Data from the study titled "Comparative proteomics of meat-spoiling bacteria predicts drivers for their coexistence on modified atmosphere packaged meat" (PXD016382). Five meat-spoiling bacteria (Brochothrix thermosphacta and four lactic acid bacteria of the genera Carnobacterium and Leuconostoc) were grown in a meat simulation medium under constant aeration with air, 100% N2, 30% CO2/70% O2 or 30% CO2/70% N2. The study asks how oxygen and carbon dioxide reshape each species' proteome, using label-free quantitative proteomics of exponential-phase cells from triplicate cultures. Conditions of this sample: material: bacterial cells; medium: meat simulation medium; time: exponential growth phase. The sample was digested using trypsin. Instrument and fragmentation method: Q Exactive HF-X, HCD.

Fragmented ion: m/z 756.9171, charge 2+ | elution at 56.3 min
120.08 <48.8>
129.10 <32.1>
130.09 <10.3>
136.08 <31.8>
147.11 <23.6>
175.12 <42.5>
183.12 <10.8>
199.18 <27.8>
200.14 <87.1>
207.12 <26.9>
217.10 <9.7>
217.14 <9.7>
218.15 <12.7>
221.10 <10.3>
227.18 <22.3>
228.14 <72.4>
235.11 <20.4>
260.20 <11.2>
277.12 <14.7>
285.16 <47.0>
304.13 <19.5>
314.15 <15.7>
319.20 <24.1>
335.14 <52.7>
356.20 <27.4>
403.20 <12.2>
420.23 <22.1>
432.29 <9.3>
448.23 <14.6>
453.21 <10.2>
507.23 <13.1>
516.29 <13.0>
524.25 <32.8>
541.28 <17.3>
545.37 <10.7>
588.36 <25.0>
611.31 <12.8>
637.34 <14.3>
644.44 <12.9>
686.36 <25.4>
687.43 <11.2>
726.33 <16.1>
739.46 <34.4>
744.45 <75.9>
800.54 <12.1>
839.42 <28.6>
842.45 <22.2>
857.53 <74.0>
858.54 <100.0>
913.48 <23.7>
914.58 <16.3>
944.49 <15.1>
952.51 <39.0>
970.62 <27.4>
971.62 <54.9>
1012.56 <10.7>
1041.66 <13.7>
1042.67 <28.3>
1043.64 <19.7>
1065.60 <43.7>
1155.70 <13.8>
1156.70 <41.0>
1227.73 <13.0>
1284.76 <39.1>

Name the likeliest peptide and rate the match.
1. YGNILLLDYETAK (confidence 0.90)

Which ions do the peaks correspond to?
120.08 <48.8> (?)
129.10 <32.1> (y1-H2O)
130.09 <10.3> (y1-NH3)
136.08 <31.8> (imm(Y))
147.11 <23.6> (y1)
175.12 <42.5> (?)
183.12 <10.8> (?)
199.18 <27.8> (?)
200.14 <87.1> (y2-H2O)
207.12 <26.9> (?)
217.10 <9.7> (?)
217.14 <9.7> (?)
218.15 <12.7> (y2)
221.10 <10.3> (b2)
227.18 <22.3> (?)
228.14 <72.4> (?)
235.11 <20.4> (?)
260.20 <11.2> (?)
277.12 <14.7> (?)
285.16 <47.0> (?)
304.13 <19.5> (?)
314.15 <15.7> (?)
319.20 <24.1> (y3)
335.14 <52.7> (b3)
356.20 <27.4> (?)
403.20 <12.2> (?)
420.23 <22.1> (a4)
432.29 <9.3> (?)
448.23 <14.6> (b4)
453.21 <10.2> (?)
507.23 <13.1> (?)
516.29 <13.0> (?)
524.25 <32.8> (?)
541.28 <17.3> (?)
545.37 <10.7> (?)
588.36 <25.0> (?)
611.31 <12.8> (y5)
637.34 <14.3> (?)
644.44 <12.9> (?)
686.36 <25.4> (?)
687.43 <11.2> (?)
726.33 <16.1> (?)
739.46 <34.4> (?)
744.45 <75.9> (?)
800.54 <12.1> (?)
839.42 <28.6> (y7)
842.45 <22.2> (?)
857.53 <74.0> (?)
858.54 <100.0> (?)
913.48 <23.7> (?)
914.58 <16.3> (?)
944.49 <15.1> (?)
952.51 <39.0> (y8)
970.62 <27.4> (?)
971.62 <54.9> (?)
1012.56 <10.7> (?)
1041.66 <13.7> (?)
1042.67 <28.3> (?)
1043.64 <19.7> (?)
1065.60 <43.7> (y9)
1155.70 <13.8> (?)
1156.70 <41.0> (?)
1227.73 <13.0> (?)
1284.76 <39.1> (?)

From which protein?
RNA polymerase subunit sigma-70 (deoR, A0A1D2LIC1, Brochothrix thermosphacta), residues 295 to 307.

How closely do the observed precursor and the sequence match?
Computed m/z 756.9009, giving +21.5 ppm error.